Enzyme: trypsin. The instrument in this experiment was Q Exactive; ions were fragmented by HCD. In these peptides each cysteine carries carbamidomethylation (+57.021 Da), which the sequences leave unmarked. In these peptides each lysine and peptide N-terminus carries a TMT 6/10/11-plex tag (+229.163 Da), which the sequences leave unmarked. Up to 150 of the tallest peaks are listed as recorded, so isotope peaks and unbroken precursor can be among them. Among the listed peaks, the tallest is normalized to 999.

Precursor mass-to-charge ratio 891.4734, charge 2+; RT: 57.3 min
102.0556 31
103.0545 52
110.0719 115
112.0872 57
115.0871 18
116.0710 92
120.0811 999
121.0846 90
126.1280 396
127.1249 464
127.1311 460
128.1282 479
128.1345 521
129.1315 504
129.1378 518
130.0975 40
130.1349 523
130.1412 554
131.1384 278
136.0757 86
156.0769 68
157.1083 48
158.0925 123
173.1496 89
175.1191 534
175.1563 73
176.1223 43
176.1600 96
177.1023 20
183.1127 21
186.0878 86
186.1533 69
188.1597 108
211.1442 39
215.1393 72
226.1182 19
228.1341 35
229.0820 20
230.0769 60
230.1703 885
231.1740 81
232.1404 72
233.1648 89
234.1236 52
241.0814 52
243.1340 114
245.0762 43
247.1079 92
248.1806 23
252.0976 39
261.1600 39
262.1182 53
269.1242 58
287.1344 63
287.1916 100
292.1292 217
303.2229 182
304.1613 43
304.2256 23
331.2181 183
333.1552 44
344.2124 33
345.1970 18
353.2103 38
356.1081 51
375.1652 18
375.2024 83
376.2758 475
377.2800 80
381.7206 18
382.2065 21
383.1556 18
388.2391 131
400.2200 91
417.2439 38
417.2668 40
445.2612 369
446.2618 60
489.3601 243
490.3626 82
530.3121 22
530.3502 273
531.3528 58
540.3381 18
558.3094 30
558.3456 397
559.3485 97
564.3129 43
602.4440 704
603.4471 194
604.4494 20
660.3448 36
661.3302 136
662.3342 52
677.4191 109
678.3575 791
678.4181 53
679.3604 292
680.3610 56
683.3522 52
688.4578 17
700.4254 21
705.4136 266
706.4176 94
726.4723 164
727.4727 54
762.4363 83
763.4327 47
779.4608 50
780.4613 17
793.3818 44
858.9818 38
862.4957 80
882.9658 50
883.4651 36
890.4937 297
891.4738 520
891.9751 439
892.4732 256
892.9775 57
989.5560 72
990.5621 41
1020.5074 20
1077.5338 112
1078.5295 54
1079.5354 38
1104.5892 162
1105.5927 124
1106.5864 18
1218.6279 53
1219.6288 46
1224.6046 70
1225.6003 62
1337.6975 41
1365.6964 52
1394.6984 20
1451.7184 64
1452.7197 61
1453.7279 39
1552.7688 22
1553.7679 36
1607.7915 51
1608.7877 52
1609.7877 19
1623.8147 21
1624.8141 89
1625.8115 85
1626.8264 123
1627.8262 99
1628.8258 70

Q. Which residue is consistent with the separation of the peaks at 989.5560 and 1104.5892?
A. Delta = 115.0332; match: aspartate (D) (residue mass 115.0269).

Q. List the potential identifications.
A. TGGLFGQVDNFLER
Confidence in the match: confident, 99%
Other possibilities: none

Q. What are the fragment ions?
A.
mz,ion
175.1191,y1
304.1613,y2
417.2439,y3
564.3129,y4
678.3575,y5
793.3818,y6
1020.5074,y8
1077.5338,y9
1224.6046,y10
1337.6975,y11
1394.6984,y12
1451.7184,y13
331.2181,b1
388.2391,b2
445.2612,b3
558.3456,b4
705.4136,b5
762.4363,b6
989.5560,b8
1104.5892,b9
1218.6279,b10
1365.6964,b11
157.1083,y1-H2O
158.0925,y1-NH3
287.1344,y2-NH3
400.2200,y3-NH3
660.3448,y5-H2O
661.3302,y5-NH3
540.3381,b4-H2O
303.2229,a1
417.2668,a3
530.3502,a4
677.4191,a5
882.9658,prec-NH3++
891.4738,prec++
186.0878,internal-GQ
215.1393,internal-LE-CO
228.1341,internal-QV
230.0769,internal-DN
233.1648,internal-LF-CO
234.1236,internal-NF-CO
243.1340,internal-LE
261.1600,internal-LF
262.1182,internal-NF
333.1552,internal-FGQ
375.2024,internal-NFL
102.0556,immonium E
112.0872,immonium R-NH3
120.0811,immonium F
230.1703,whole tag
126.1280,reporter
127.1249,reporter
127.1311,reporter
128.1282,reporter
128.1345,reporter
129.1315,reporter
129.1378,reporter
130.1349,reporter
130.1412,reporter
131.1384,reporter
121.0846,immonium F M+1
176.1223,y1 M+1
231.1740,whole tag M+1
304.2256,a1 M+1
446.2618,b3 M+1
531.3528,a4 M+1
559.3485,b4 M+1
662.3342,y5-NH3 M+1
678.4181,a5 M+1
679.3604,y5 M+1
680.3610,y5 M+2
706.4176,b5 M+1
763.4327,b6 M+1
883.4651,prec-NH3++ M+1
891.9751,prec++ M+1
892.4732,prec++ M+2
892.9775,prec++ M+3
990.5621,b8 M+1
1078.5295,y9 M+1
1079.5354,y9 M+2
1105.5927,b9 M+1
1106.5864,b9 M+2
1219.6288,b10 M+1
1225.6003,y10 M+1
1452.7197,y13 M+1
1453.7279,y13 M+2

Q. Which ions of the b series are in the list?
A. b1, b2, b3, b4, b5, b6, b8, b9, b10 and b11.

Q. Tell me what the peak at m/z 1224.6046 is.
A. It is y10 at m/z 1224.6046: the last 10 residues (FGQVDNFLER), charge 1+.